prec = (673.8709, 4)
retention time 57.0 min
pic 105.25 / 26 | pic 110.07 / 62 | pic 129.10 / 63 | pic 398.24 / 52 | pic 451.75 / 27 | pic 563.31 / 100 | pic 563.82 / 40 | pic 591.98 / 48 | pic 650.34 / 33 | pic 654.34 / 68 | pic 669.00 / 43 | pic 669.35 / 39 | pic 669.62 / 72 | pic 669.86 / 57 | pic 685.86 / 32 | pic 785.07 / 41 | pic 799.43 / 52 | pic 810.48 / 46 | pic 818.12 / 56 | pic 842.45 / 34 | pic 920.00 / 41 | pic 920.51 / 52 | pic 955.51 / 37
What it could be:
1. QALAEGVSPQAIINDGLIAGMNVVGVR | 60%
Measured neutral mass: 2691.454 Da
Fragment annotation:
451.75,y9^2
920.51,y18^2
669.35,b7
669.62,prec-17^4

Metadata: In terms of species, the sample is from Acididesulfobacillus acetoxydans. Experimental condition: strain: DSM 29876; material: cells; medium: anoxic basal medium with glycerol and yeast extract; time: mid-exponential phase; treatment: sulfate as electron acceptor (20 mM sulfate). The digestion used trypsin. Instrument: Orbitrap Exploris 480; fragmentation: HCD.